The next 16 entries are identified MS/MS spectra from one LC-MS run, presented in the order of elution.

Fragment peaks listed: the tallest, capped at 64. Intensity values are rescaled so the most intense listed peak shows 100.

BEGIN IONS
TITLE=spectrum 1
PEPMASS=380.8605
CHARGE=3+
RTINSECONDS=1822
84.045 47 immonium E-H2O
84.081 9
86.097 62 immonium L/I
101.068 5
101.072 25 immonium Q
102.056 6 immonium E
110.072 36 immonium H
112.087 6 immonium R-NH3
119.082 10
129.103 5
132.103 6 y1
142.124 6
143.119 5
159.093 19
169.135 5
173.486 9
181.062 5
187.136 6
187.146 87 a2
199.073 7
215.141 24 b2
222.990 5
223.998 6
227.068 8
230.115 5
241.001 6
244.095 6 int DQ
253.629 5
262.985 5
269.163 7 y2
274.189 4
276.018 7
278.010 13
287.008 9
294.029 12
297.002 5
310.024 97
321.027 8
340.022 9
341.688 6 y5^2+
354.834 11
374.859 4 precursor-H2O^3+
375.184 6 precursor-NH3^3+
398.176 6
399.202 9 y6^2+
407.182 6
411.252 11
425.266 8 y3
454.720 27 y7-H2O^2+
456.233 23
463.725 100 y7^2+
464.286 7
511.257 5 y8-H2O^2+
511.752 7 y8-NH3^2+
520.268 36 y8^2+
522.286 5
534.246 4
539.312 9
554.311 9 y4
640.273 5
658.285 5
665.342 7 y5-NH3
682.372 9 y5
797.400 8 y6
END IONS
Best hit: TLEDQERHL (confidence 0.99)
Modified residues: none
Share of listed intensity explained: 59%
Source protein: Splicing factor 3B subunit 1 (SF3B1, O75533)
Species: Homo sapiens

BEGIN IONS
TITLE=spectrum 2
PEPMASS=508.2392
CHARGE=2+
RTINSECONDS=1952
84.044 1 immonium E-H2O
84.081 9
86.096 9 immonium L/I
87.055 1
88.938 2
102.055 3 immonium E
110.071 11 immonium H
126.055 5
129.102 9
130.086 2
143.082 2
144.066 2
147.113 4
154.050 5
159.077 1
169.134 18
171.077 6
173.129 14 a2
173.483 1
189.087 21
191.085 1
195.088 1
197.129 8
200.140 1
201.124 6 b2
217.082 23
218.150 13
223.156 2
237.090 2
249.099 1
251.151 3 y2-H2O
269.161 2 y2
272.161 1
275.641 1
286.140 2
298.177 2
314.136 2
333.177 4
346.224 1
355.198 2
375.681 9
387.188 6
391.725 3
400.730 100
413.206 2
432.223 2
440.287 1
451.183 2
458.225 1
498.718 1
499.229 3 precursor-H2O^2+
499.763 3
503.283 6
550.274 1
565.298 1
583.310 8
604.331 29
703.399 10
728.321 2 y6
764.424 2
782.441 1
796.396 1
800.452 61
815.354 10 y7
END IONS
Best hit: SLSSEDQHL (confidence 0.90)
Modified residues: none
Share of listed intensity explained: 13%
Source protein: Fibrous sheath-interacting protein 1 (FSIP1, Q8NA03)
Species: Homo sapiens

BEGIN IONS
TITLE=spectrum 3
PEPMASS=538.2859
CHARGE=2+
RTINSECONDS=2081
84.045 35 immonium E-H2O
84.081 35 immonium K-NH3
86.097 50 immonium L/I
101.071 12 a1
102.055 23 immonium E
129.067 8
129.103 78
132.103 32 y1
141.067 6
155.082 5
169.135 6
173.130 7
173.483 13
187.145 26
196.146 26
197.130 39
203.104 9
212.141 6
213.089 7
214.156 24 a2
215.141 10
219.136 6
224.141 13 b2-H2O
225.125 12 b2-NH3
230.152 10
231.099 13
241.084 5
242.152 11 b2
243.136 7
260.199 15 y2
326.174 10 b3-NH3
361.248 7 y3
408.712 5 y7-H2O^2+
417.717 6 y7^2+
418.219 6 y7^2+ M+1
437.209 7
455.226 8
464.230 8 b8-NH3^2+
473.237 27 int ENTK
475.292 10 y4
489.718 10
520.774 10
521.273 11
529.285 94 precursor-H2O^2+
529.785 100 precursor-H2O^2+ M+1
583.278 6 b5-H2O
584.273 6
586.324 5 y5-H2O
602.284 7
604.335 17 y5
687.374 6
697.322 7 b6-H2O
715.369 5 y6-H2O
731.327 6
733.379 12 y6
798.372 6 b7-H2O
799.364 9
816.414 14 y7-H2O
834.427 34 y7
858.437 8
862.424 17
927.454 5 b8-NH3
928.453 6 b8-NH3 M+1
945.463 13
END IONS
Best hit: QLTEENTKL (confidence 0.99)
Modified residues: none
Share of listed intensity explained: 62%
Source protein: Poly(A) RNA polymerase, mitochondrial (MTPAP, Q9NVV4)
Species: Homo sapiens

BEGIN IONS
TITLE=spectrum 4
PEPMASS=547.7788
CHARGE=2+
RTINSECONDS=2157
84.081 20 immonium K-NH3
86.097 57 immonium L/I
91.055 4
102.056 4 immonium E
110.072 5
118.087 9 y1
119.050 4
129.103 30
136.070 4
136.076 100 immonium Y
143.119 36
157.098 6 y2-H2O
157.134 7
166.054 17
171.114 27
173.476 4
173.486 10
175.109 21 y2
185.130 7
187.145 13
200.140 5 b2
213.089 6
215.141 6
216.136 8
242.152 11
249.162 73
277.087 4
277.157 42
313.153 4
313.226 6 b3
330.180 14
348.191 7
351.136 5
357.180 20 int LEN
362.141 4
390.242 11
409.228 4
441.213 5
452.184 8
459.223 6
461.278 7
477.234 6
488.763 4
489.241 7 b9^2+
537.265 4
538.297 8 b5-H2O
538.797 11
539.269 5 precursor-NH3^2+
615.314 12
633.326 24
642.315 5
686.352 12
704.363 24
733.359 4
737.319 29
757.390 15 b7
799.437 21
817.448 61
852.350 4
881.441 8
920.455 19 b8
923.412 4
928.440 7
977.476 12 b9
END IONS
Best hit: KALENSNYGV (confidence 0.99)
Modified residues: none
Share of listed intensity explained: 33%
Source protein: HEAT repeat-containing protein 5B (HEATR5B, Q9P2D3)
Species: Homo sapiens

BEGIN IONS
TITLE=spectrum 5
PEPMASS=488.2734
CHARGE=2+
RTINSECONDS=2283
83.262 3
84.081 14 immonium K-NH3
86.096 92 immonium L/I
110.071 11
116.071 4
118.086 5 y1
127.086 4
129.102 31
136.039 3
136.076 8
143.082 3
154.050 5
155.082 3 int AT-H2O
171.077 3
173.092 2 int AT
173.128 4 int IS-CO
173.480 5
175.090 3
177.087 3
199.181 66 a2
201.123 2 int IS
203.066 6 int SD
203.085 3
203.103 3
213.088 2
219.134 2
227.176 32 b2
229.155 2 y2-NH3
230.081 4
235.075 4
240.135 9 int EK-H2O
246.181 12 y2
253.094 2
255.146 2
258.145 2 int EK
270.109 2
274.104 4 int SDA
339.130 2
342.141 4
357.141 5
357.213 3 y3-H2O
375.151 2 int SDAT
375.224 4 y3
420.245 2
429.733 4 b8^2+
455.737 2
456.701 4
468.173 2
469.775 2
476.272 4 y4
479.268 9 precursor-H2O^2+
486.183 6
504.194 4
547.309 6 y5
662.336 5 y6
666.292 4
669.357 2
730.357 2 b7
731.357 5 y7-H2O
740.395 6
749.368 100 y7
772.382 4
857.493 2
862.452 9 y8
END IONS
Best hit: LISDATEKV (confidence 0.99)
Modified residues: none
Share of listed intensity explained: 72%
Source protein: Centrosome-associated protein 350 (CEP350, Q5VT06)
Species: Homo sapiens

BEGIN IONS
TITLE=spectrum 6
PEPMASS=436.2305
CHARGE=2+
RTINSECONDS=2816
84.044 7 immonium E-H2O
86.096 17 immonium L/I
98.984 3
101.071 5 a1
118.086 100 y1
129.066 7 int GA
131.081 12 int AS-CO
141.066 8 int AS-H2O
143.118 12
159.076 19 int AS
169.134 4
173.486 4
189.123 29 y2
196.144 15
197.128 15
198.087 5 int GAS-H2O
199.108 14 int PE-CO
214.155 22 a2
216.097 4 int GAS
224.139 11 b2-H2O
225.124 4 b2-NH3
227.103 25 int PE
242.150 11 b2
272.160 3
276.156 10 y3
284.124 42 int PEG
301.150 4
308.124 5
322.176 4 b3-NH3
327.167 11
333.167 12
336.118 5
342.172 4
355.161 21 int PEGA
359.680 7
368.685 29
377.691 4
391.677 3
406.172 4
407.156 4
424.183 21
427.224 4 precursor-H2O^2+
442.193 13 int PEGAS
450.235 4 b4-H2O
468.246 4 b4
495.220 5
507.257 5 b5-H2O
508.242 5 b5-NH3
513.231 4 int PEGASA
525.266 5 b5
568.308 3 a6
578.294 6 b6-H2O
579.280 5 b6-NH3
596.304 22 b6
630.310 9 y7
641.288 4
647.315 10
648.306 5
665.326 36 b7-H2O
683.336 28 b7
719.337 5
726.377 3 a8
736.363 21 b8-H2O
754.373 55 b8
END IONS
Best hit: QLPEGASAV (confidence 0.99)
Modified residues: none
Share of listed intensity explained: 76%
Source protein: Charged multivesicular body protein 1a (CHMP1A, Q9HD42)
Species: Homo sapiens

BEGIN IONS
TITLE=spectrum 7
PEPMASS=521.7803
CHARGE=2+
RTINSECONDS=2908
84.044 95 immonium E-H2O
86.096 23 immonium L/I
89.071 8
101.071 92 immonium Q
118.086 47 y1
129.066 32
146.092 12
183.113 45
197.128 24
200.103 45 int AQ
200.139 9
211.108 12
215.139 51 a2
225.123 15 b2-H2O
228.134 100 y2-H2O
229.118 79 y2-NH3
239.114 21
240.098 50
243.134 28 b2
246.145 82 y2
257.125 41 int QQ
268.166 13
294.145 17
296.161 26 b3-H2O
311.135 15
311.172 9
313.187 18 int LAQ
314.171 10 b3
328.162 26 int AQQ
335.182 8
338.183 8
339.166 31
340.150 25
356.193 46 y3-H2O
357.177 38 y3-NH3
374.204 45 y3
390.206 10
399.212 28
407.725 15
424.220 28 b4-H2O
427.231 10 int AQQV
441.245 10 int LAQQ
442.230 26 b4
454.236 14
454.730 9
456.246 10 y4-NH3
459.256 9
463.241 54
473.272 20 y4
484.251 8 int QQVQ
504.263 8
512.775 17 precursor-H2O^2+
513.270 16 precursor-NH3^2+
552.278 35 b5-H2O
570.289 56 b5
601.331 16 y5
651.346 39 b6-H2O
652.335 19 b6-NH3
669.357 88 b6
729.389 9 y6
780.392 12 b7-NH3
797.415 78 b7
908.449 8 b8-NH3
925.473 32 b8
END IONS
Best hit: ELAQQVQQV (confidence 0.99)
Modified residues: none
Share of listed intensity explained: 75%

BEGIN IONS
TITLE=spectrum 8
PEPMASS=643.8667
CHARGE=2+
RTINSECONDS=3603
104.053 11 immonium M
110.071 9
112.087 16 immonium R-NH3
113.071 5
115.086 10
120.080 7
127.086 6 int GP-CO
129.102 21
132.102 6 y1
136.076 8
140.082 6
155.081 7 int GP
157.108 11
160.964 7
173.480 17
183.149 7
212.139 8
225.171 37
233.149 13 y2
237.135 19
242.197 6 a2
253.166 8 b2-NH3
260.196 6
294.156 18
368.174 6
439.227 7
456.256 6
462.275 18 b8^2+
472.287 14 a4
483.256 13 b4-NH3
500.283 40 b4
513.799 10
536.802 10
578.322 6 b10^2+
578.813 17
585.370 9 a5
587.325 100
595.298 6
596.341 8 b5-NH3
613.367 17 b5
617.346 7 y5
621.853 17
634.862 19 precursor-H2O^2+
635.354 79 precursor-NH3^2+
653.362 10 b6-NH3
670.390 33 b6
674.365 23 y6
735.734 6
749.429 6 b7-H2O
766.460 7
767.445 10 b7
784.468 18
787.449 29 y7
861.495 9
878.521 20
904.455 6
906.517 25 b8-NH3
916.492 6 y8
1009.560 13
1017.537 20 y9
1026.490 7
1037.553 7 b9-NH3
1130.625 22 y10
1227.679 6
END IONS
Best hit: RLTEIGPRMTL (confidence 0.99)
Modified residues: none
Share of listed intensity explained: 51%
Source protein: Suppressor of SWI4 1 homolog (PPAN, Q9NQ55)
Species: Homo sapiens

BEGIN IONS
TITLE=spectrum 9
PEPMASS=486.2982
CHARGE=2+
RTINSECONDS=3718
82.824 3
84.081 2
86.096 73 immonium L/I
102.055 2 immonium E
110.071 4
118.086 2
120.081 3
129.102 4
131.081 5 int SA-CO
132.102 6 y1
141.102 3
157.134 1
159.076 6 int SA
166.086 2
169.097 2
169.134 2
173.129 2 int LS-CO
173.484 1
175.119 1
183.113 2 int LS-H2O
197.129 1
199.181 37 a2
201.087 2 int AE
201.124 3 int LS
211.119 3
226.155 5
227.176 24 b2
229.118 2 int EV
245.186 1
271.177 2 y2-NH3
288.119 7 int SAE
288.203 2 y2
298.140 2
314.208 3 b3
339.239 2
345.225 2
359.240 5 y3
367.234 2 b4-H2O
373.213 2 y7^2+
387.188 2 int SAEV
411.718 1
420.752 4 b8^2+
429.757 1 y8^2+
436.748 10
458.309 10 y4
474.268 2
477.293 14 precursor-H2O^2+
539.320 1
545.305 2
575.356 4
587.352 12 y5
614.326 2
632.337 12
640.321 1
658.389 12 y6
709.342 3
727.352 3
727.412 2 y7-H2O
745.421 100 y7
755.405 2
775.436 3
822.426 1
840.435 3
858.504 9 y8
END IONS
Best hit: LLSAEVARL (confidence 0.99)
Modified residues: none
Share of listed intensity explained: 78%
Source protein: Plectin (PLEC, Q15149)
Species: Homo sapiens

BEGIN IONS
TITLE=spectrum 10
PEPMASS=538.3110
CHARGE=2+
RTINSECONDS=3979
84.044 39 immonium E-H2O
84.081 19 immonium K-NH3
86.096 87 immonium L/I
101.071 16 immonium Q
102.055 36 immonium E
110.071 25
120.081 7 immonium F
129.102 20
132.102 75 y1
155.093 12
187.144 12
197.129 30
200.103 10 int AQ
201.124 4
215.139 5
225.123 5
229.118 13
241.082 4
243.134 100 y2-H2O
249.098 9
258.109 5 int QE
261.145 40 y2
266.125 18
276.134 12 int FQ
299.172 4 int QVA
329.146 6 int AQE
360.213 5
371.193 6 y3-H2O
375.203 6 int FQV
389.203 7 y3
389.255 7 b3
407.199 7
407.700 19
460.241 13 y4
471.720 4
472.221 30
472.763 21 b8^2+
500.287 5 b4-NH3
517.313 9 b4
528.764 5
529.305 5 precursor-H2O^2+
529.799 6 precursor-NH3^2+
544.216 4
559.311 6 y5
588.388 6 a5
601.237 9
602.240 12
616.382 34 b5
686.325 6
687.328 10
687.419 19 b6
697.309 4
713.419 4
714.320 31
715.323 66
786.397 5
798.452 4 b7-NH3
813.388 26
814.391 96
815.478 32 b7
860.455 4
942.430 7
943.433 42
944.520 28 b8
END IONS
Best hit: KIFQVAQEL (confidence 0.99)
Modified residues: none
Share of listed intensity explained: 55%
Source protein: Translin-associated protein X (TSNAX, Q99598)
Species: Homo sapiens
Looks chimeric with: HQYDGLVEL [z=2] - 266.13: b2 | 360.21: y3 | 544.22: b4 | 601.24: b5 | 714.32: b6 | 813.39: b7 | 942.43: b8

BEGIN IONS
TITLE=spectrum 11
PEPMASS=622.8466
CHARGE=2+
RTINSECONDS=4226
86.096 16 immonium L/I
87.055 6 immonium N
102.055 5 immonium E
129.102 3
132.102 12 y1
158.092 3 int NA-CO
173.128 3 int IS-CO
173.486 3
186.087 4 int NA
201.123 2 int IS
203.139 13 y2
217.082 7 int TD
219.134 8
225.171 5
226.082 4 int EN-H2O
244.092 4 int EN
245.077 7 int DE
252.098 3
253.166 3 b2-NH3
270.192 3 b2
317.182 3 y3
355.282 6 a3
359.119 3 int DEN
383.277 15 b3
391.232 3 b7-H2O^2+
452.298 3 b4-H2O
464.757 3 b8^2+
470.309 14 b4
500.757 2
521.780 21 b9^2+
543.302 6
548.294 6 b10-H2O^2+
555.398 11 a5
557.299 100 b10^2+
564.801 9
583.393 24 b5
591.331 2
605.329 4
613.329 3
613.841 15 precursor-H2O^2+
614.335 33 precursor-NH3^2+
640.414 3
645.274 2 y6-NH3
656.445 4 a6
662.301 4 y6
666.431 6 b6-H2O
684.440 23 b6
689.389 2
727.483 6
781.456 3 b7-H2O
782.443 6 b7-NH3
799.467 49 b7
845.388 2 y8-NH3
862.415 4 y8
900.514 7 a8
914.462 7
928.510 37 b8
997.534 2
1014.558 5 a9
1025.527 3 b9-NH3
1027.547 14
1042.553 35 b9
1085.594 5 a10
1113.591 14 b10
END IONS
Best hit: RLISLTDENAL (confidence 0.99)
Modified residues: none
Share of listed intensity explained: 87%
Source protein: Endoplasmin (HSP90B1, P14625)
Species: Homo sapiens

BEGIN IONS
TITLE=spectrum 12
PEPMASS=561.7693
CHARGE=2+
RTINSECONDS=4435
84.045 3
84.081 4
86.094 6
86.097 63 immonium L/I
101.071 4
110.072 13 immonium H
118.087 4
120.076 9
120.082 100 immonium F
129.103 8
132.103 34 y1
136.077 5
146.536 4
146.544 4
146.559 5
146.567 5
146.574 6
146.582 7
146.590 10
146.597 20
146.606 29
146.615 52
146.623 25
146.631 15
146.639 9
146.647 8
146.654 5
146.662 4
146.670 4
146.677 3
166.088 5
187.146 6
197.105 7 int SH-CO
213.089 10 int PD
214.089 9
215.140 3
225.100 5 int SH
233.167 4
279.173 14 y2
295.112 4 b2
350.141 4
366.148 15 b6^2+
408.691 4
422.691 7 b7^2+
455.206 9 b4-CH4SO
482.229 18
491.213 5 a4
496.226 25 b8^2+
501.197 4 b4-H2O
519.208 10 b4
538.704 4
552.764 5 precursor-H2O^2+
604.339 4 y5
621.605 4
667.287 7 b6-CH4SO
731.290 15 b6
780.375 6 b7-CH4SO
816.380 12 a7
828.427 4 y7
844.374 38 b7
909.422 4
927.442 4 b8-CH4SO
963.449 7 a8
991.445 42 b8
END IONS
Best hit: FM(ox)SHPDLFI (confidence 0.99)
Modified residues: oxidation on M2
Share of listed intensity explained: 59%
Source protein: Oxysterol-binding protein-related protein 11 (OSBPL11, Q9BXB4)
Species: Homo sapiens

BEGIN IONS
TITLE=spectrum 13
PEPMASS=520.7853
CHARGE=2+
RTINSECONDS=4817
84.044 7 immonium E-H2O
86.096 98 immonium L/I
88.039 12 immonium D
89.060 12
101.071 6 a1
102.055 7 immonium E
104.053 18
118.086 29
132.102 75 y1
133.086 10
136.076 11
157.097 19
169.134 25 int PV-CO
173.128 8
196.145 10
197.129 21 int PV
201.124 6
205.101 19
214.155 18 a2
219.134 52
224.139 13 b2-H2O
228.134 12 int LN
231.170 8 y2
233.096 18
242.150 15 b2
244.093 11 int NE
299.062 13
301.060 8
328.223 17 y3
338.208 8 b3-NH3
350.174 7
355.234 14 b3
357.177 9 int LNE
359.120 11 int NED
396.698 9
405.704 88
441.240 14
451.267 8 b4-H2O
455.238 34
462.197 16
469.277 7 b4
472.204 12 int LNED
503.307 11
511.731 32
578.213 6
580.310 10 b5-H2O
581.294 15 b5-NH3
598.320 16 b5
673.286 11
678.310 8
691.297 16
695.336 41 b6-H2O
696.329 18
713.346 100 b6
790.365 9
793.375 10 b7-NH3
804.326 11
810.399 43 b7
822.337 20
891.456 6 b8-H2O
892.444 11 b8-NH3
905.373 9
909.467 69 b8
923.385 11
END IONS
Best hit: QLLNEDPVL (confidence 0.99)
Modified residues: none
Share of listed intensity explained: 57%
Source protein: Rab3 GTPase-activating protein non-catalytic subunit (RAB3GAP2, Q9H2M9)
Species: Homo sapiens
Looks chimeric with: TMEDTLMTV [z=2] - 118.09: y1 | 219.13: y2 | 233.10: b2 | 350.17: y3 | 578.21: b5 | 691.30: b6 | 822.34: b7 | 923.39: b8

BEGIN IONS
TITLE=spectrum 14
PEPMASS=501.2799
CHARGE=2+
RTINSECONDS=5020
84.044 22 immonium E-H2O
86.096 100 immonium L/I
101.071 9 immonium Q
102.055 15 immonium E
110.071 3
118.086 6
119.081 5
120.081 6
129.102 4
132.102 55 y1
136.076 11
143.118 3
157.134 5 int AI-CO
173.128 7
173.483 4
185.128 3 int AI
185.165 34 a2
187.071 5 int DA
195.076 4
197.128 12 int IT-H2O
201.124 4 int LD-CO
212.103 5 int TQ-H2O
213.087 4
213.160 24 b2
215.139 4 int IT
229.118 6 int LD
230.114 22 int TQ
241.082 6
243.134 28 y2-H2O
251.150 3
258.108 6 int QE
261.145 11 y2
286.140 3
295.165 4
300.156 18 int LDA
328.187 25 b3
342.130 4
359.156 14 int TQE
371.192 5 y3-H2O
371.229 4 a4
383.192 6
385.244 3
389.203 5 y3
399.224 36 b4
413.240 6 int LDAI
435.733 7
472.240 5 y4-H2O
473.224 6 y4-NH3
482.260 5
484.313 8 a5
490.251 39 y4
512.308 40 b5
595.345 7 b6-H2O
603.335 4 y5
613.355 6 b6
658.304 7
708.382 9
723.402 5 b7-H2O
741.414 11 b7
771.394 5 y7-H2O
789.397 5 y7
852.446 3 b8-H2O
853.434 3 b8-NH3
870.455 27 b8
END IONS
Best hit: VLDAITQEL (confidence 0.99)
Modified residues: none
Share of listed intensity explained: 85%
Source protein: SWI/SNF-related matrix-associated actin-dependent regulator of chromatin subfamily A-like protein 1 (SMARCAL1, Q9NZC9)
Species: Homo sapiens

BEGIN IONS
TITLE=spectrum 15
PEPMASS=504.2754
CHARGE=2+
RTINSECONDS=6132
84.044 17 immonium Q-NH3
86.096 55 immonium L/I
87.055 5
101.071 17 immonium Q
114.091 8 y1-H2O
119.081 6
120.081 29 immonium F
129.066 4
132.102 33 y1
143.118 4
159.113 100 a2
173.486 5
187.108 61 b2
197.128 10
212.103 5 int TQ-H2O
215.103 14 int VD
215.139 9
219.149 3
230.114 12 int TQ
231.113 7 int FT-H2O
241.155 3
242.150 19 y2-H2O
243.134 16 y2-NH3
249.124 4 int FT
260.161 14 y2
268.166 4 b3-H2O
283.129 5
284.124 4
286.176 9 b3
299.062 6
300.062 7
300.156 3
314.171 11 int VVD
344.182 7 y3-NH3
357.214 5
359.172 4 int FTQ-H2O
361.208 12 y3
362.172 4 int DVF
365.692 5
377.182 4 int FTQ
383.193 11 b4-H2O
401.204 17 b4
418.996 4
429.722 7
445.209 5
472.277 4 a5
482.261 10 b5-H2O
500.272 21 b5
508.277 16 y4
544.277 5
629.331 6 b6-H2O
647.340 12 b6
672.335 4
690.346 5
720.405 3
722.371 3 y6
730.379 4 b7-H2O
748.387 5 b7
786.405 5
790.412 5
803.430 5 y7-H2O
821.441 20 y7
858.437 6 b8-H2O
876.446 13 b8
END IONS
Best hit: SVVDVFTQL (confidence 0.99)
Modified residues: none
Share of listed intensity explained: 83%
Source protein: Protein unc-13 homolog B (UNC13B, O14795)
Species: Homo sapiens

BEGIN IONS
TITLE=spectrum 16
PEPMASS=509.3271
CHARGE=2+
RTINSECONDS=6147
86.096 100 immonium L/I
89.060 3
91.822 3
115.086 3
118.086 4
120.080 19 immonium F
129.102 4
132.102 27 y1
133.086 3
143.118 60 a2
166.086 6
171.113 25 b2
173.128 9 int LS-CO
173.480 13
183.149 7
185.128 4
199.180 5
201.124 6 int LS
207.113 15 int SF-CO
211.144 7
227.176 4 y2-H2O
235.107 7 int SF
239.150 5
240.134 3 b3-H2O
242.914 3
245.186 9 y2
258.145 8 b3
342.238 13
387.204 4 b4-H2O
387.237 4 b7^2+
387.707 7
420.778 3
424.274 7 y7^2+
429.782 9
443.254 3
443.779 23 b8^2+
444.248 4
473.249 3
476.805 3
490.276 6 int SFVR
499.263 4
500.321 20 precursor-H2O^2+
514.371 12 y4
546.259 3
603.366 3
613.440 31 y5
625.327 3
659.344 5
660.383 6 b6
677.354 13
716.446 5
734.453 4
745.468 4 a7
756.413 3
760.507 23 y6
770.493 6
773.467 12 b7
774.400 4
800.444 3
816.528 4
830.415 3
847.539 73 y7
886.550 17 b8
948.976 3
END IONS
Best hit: GLSFVRLLL (confidence 0.99)
Modified residues: none
Share of listed intensity explained: 75%
Source protein: 2-(3-amino-3-carboxypropyl)histidine synthase subunit 1 (DPH1, Q9BZG8)
Species: Homo sapiens

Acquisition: Sample origin: Homo sapiens. The experiment did not involve protease digestion of the sample. Fragment spectra were generated by HCD and measured on Orbitrap Fusion.